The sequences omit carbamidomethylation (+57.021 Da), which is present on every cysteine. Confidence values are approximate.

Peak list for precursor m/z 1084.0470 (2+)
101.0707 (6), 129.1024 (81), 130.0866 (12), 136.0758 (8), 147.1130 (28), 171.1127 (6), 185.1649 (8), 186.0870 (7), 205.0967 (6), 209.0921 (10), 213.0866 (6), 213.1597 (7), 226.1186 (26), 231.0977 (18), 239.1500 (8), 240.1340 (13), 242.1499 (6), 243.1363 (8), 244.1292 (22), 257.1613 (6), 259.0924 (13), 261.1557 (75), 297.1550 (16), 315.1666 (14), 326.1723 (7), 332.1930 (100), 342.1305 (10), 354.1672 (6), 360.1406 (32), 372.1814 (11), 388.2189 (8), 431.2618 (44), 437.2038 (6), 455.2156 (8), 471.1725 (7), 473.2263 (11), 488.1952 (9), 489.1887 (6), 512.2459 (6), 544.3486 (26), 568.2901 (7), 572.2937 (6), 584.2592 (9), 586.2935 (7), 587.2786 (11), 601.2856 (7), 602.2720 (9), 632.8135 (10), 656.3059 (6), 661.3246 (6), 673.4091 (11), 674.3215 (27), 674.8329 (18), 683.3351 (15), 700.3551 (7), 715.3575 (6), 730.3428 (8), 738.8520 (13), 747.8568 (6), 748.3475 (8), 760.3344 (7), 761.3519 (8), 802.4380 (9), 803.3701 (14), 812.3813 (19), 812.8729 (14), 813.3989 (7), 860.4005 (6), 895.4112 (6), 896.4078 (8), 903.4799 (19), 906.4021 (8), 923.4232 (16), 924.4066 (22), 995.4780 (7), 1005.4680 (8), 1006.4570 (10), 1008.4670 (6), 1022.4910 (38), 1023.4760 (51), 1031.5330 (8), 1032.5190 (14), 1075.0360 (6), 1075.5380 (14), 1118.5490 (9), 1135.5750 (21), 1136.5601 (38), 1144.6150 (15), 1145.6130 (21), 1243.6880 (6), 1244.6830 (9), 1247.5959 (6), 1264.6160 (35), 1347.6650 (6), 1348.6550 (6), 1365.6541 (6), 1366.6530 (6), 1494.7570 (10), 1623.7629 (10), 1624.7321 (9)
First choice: KQGGSQ(deam)SSYVLQTEELVANK
Conf.: 0.80
Could also be: KQGGSQSSYVLQ(deam)TEELVANK 0.05
Localization is not certain.
Organism: Homo sapiens; Neutral mass: 2166.079 Da
Ions assigned, assuming the first:
y3: 332.1930
y1-H2O: 129.1024
y2: 261.1557
b10: 1023.4760
y4: 431.2618
b11: 1136.5601
b12: 1264.6160
TEE internal: 360.1406
y1: 147.1130
y5: 544.3486
y2-NH3: 244.1292
b9: 924.4066
y10 13C: 1145.6130
b15(2+): 812.3813
y8: 903.4799
TE internal: 231.0977
b13-NH3(2+): 674.8329
b3-NH3: 297.1550
b13(2+): 683.3351
y10: 1144.6150
b15-H2O(2+): 803.3701
y3-NH3: 315.1666
prec-NH3(2+): 1075.5380
b2-NH3: 240.1340
EE internal: 259.0924
b14-H2O(2+): 738.8520
y1-NH3: 130.0866
TEEL internal: 473.2263
b6: 587.2786
b10-NH3: 1006.4570
b12(2+): 632.8135
TEE-H2O internal: 342.1305
b15: 1623.7629
y11 13C: 1244.6830
y7: 802.4380
b11-H2O: 1118.5490
y9: 1031.5330
b9-H2O: 906.4021
VL-CO internal: 185.1649
b8: 761.3519
imm. Y: 136.0758
EL internal: 243.1363
a9: 896.4078
b10-H2O: 1005.4680
b2-H2O: 239.1500
a10: 995.4780
VL internal: 213.1597
QG internal: 186.0870
prec-H2O(2+): 1075.0360
b14(2+): 747.8568
LQ internal: 242.1499
imm. Q: 101.0707
y11: 1243.6880
b13 13C: 1366.6530
b13-NH3: 1348.6550
b10(2+): 512.2459
b16-NH3(2+): 860.4005
b12-NH3: 1247.5959
b13-H2O: 1347.6650
SSYV internal: 437.2038
TE-H2O internal: 213.0866
b7-H2O: 656.3059
VA internal: 171.1127
b13: 1365.6541
b2: 257.1613

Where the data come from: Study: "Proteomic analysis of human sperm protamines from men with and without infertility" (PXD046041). Derived from Homo sapiens. Conditions of this sample: material: sperm; extract: acid-extracted protamines, gel bands of protamine 1 and 2. The digest was prepared with trypsin. Acquired on Orbitrap Fusion Lumos.